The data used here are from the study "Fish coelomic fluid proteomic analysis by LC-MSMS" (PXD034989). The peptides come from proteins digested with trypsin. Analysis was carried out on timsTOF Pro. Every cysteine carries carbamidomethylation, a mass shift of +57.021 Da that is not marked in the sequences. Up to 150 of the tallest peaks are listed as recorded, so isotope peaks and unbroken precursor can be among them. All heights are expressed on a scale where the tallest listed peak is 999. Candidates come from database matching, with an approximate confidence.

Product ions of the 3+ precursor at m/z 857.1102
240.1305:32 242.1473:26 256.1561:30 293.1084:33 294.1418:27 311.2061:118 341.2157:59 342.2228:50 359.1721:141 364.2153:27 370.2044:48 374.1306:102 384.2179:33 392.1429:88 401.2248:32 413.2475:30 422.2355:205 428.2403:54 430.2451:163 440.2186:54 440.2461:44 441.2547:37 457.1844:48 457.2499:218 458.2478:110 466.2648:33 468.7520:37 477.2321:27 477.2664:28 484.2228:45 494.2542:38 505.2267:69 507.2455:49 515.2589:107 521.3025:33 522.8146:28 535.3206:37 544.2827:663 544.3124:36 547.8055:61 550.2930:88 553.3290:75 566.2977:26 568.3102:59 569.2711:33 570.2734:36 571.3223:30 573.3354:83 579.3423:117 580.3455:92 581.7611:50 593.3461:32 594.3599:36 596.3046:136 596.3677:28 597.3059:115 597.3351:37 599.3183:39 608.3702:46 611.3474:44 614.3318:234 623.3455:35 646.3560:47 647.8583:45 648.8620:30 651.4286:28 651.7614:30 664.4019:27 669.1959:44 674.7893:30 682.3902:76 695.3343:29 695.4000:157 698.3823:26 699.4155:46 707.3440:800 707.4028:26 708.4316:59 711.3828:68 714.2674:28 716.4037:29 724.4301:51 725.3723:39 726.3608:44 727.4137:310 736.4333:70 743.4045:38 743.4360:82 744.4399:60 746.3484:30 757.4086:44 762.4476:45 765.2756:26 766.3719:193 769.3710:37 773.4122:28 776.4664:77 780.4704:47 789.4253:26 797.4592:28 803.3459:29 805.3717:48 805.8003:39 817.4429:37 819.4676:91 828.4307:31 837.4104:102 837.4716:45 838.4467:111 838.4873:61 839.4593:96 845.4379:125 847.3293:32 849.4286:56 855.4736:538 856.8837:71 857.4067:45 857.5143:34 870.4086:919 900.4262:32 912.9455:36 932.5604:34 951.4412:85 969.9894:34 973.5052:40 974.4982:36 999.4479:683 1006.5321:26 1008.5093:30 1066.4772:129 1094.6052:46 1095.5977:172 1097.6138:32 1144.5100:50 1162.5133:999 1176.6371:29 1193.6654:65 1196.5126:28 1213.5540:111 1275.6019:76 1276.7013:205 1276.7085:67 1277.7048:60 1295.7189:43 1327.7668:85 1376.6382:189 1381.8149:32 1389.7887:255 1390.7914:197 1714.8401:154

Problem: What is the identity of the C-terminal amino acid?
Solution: Arginine (R).

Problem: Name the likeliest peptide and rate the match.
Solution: MLNVGVLQPAAVTIYEYYSPNAR (99%)

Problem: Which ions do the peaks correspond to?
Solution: y4 (457.2499); y5 (544.2827); y6 (707.3440); y7 (870.4086); y8 (999.4479); y9 (1162.5133); y9++ (581.7611); y10 (1275.6019); y11 (1376.6382); y15 (1714.8401); b3 (359.1721); b5 (515.2589); b6 (614.3318); b7 (727.4137); b8 (855.4736); b11 (1094.6052); b12 (1193.6654); y4-NH3 (440.2186); y9-H2O (1144.5100); y16-H2O++ (912.9455); y17-NH3++ (969.9894); b8-H2O (837.4716); b8-NH3 (838.4467); b10-NH3 (1006.5321); b12-NH3 (1176.6371); b13-H2O (1276.7085); b14-H2O (1389.7887); a7 (699.4155); LQ internal (242.1473); VLQ internal (341.2157); NVGV internal (370.2044); PAAVT internal (440.2461); VTIY internal (477.2664); TIYE internal (507.2455); PAAVTI internal (553.3290); b13-H2O M+1 (1277.7048); b14-H2O M+1 (1390.7914)

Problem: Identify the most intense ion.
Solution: At m/z 1162.5133 the ion is y9, which denotes the last 9 residues (YEYYSPNAR), charge 1+.

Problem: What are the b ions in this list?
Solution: b3, b5, b6, b7, b8, b11 and b12.

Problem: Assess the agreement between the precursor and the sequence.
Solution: The error is +1.6 ppm relative to the theoretical m/z of 857.1088.

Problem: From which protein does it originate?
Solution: Complement C3 (LOC109059061, A0A9R0B3H1, Cyprinus carpio), residues 1446 to 1468 (not unique: other genes encoding it, 6).